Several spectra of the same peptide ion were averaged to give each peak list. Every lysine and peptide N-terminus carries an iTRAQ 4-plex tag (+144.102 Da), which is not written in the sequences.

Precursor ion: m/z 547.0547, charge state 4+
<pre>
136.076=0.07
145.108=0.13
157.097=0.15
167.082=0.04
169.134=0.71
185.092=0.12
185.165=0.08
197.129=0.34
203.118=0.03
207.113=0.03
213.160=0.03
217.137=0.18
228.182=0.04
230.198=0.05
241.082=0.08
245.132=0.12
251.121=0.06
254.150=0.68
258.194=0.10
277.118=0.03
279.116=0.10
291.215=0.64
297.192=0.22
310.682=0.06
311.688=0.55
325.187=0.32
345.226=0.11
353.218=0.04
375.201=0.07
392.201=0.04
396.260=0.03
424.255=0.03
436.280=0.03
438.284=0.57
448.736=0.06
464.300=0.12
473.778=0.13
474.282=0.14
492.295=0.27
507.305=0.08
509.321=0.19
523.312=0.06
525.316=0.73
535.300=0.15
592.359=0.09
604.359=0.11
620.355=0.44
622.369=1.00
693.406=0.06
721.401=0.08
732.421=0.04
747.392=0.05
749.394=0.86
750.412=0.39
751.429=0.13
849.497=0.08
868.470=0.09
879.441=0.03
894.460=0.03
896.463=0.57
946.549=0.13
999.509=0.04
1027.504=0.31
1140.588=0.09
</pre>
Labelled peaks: 291.22 = y1 +K, 438.28 = y2 +F, 525.32 = y3 +S, 622.37 = y4 +P, 311.69 = y4(2+), 693.41 = y5 +A, 849.50 = y7 +VG, 946.55 = y8 +P, 473.78 = y8(2+), 523.31 = y9(2+) +V, 258.19 = b1 +L, 345.23 = b2 +S, 492.30 = b3 +F, 620.36 = b4 +Q, 749.39 = b5 +E, 896.46 = b6 +F, 1027.50 = b7 +M, 1140.59 = b8 +I, 507.31 = y3-H2O, 604.36 = y4-H2O, 732.42 = y6-H2O, 474.28 = b3-H2O, 879.44 = b6-NH3, 230.20 = a1, 464.30 = a3, 592.36 = a4, 721.40 = a5, 868.47 = a6, 999.51 = a7, 157.10 = int VG, 167.08 = int PS-H2O, 169.13 = int VP-CO, 185.09 = int PS, 185.17 = int IV-CO, 197.13 = int VP, 213.16 = int IV, 217.14 = int MI-CO, 245.13 = int MI, 251.12 = int FM-CO, 254.15 = int PVG, 277.12 = int EF, 279.12 = int FM, 325.19 = int PVGA, 353.22 = int VPVG, 392.20 = int FMI, 145.11 = whole tag
Peptide: LSFQEFMIVPVGAPSFK, secure
Modified residues: only the fixed ones
Molecular formula: C99[13C]6H161N21[15N]2O25S
Theoretical neutral mass: 2184.1897 Da
Organism: Plasmodium falciparum
Order taken from the database: V11-G12

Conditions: Sample source (organism): Plasmodium falciparum. Fragment ions were generated by HCD.